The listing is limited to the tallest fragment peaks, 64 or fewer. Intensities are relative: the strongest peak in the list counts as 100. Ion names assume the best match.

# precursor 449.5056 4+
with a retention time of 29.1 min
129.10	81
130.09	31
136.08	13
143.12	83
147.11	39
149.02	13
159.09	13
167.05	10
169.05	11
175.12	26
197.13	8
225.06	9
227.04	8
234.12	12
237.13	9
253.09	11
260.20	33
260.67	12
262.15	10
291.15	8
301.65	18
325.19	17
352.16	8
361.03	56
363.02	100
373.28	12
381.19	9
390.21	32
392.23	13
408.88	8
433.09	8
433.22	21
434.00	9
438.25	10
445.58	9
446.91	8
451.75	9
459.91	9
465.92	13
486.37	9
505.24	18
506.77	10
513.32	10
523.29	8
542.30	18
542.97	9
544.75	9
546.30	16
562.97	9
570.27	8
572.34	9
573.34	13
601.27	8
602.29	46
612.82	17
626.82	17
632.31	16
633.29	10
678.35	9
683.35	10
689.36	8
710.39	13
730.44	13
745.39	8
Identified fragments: 129.10 is y1-H2O; 130.09 is y1-NH3; 143.12 is a1; 147.11 is y1; 260.20 is y2; 373.28 is y3; 381.19 is HDK internal; 486.37 is y4; 542.30 is y14+++; 572.34 is y10++; 730.44 is y6
Assignment: [Carbamidomethyl]-LHDKTGVEKDEIILK
ID confidence: 65%
Runners-up: LH[Carbamidomethyl]DKTGVEKDEIILK (prob. 10%)
The fragments leave the site open.

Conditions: The sample under study is from Sus scrofa domesticus. Decellularized porcine heart extracellular matrix (HEM) hydrogel, used as a scaffold for engineered human cardiac tissues, was profiled by bottom-up proteomics. The design tests reproducibility across production batches from one donor (A#1–A#3) and across different donor hearts (A, B, C). Experimental condition: material: decellularized heart extracellular matrix hydrogel. Protease: trypsin. How were the spectra acquired? On Q Exactive HF, using HCD.